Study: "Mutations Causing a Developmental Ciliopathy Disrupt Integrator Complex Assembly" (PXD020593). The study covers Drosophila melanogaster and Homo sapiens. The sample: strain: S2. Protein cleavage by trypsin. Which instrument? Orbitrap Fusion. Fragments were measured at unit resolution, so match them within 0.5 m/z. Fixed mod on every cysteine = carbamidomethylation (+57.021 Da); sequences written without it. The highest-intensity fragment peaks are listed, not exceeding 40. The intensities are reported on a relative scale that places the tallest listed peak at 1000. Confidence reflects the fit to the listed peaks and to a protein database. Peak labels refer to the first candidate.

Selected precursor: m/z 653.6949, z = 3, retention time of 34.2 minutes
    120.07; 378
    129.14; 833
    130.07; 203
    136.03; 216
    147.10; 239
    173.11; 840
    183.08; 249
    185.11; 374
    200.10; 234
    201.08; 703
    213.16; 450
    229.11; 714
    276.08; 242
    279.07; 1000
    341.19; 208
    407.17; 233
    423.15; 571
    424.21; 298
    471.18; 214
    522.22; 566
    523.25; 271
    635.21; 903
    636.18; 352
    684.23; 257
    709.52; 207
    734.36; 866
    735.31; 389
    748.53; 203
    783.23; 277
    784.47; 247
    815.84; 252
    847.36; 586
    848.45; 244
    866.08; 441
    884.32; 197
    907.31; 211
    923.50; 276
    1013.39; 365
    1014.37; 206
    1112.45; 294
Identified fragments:
| m/z | ion |
|---|---|
| 147.10 | y1 |
| 276.08 | y2 |
| 423.15 | y3 |
| 522.22 | y4 |
| 635.21 | y5 |
| 734.36 | y6 |
| 847.36 | y7 |
| 709.52 | y12 2+ |
| 815.84 | y14 2+ |
| 866.08 | y15 2+ |
| 923.50 | y16 2+ |
| 229.11 | b2 |
| 884.32 | b8 |
| 1013.39 | b9 |
| 1112.45 | b10 |
| 907.31 | b16 2+ |
| 201.08 | a2 |
| 120.07 | immonium F |
| 636.18 | y5 M+1 |
| 735.31 | y6 M+1 |
| 848.45 | y7 M+1 |
| 1014.37 | b9 M+1 |
Peptide call: IDTPDKVDEVIVLVFEK [confident]
Modifications: none | Precursor error: +0.8 ppm | Bond coverage: 13 of 16 | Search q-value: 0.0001 | Order taken from the database: P4-D5, K6-D8